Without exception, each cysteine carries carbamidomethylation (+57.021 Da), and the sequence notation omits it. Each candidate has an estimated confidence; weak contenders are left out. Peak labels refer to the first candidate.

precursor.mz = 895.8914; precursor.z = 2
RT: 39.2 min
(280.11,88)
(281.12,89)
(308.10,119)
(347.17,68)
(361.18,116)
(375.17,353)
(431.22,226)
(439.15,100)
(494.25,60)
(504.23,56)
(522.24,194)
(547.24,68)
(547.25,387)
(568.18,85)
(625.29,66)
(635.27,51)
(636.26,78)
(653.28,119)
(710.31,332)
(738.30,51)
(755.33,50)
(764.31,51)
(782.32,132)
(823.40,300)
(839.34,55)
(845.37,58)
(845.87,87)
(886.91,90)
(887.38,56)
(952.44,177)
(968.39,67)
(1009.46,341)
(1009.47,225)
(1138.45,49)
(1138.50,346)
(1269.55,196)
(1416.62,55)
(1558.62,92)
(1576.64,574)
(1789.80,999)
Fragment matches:
* 361.18 = y3
* 547.25 = y5
* 710.31 = y6
* 823.40 = y7
* 952.44 = y8
* 1009.46 = y9
* 1138.50 = y10
* 1269.55 = y11
* 635.27 = y11++
* 1416.62 = y12
* 1576.64 = y13
* 845.37 = y14++
* 375.17 = b3
* 522.24 = b4
* 653.28 = b5
* 782.32 = b6
* 839.34 = b7
* 968.39 = b8
* 1558.62 = y13-H2O
* 504.23 = b4-H2O
* 764.31 = b6-H2O
* 347.17 = a3
* 625.29 = a5
* 887.38 = precursor-NH3++
* 280.11 = internal-CF-CO
* 308.10 = internal-CF
* 439.15 = internal-CFM
* 845.87 = y14++ 13C
Sequence: TICFMEGELYDAEGR [confident]
Modified residues: only the fixed ones
Calculated mass: 1789.7651 Da
Precursor error: +1.7 ppm
Intensity explained: 69%
Bonds covered: 11 of 14
Organism: Caulobacter vibrioides
Observed mass: 1789.768 Da

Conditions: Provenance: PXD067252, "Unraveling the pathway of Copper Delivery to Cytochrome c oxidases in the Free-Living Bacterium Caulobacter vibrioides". The sample under study is from Caulobacter vibrioides NA1000. Sample conditions: strain: NA1000; material: whole cells. The peptides come from proteins digested with trypsin. Instrument used: timsTOF Pro.